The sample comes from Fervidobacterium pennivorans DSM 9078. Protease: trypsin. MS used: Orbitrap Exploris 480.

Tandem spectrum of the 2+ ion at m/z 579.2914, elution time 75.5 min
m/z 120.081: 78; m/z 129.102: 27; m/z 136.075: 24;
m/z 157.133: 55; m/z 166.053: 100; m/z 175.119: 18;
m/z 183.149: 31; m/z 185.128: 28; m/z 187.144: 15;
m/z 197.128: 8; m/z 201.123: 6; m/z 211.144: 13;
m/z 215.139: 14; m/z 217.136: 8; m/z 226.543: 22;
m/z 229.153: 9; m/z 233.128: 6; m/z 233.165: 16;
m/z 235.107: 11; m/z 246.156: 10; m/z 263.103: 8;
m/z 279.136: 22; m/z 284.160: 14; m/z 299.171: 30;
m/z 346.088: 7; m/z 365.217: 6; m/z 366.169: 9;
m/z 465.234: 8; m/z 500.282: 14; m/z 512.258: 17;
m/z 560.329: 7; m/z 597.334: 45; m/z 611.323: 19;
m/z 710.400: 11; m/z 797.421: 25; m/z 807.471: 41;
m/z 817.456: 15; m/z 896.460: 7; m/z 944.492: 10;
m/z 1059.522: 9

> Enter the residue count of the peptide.
The peptide has 10 residues.

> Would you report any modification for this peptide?
Yes. Modification list: oxidation on M10.

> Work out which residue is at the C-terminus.
Residue: methionine (M).

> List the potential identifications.
1. ITSYVEVSLM[Oxidation]: 0.99

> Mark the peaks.
136.075 immonium Y
166.053 y1
187.144 a2
197.128 b2-H2O
215.139 b2
279.136 y2
284.160 b3-H2O
366.169 y3
465.234 b4

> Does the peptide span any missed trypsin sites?
It has none.

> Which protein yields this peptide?
Uncharacterized protein (Ferpe_1916, H9UEM2), residues 104 to 113.

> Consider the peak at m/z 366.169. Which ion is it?
At m/z 366.169: y3, corresponding to the last 3 residues (SLM), charge 1+.

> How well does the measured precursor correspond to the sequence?
Theoretical m/z = 579.2916, thus error = -0.3 ppm.